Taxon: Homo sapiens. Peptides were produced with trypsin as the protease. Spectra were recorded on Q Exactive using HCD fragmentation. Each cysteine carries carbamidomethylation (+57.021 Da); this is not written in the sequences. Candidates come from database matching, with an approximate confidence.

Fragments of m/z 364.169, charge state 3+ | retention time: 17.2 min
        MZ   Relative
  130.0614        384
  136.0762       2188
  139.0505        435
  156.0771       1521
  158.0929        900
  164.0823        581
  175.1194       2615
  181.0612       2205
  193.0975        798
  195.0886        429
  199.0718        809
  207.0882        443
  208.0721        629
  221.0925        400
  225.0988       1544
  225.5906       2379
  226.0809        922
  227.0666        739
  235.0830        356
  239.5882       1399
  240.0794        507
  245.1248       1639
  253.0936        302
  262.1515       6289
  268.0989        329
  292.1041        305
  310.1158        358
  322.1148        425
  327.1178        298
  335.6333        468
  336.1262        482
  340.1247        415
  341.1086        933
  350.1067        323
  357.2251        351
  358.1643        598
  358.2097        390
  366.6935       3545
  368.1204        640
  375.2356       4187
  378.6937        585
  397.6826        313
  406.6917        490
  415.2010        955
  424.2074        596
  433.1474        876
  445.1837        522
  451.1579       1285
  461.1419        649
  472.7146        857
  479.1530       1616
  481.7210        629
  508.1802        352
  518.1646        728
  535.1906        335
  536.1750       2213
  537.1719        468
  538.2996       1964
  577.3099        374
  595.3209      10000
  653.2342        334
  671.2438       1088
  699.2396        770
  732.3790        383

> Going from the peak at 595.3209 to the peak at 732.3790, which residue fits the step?
It works out to 137.0581, which fits histidine (H) (residue mass 137.0589).

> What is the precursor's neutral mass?
Evaluating 3 × (m/z − 1.00728) gives 1089.485 Da.

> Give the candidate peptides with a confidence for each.
QDDHGYISR
Estimated probability: 99%
Could also be: nothing close

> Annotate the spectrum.
y5 = 595.32 | y2 = 262.15 | y3 = 375.24 | y6^2 = 366.69 | y1 = 175.12 | b5-17 = 536.18 | Y immonium = 136.08 | y4 = 538.30 | y2-17 = 245.12 | b4-17 = 479.15 | internal-DH-28 = 225.10 | b4-18^2 = 239.59 | y7-18^2 = 415.20 | b3-18 = 341.11 | b2-18 = 226.08 | y1-17 = 158.09 | y8-18^2 = 472.71 | internal-GY-28 = 193.10 | b6-17 = 699.24 | b2-17 = 227.07 | internal-DDH = 368.12 | y8^2 = 481.72 | prec-18^3 = 358.16 | y7^2 = 424.21 | b4-17^2 = 240.08 | internal-HG = 195.09 | internal-GY = 221.09 | y3-17 = 358.21 | y6 = 732.38 | y5-18 = 577.31 | internal-DHG = 310.12 | y3-18 = 357.23 | b5-18 = 535.19 | b5-18^2 = 268.10 | internal-DH = 253.09

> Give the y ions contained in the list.
y1, y2, y3, y4, y5, y6, y7 and y8.

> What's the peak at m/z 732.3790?
m/z 732.3790 is y6: the last 6 residues (HGYISR), charge 1+.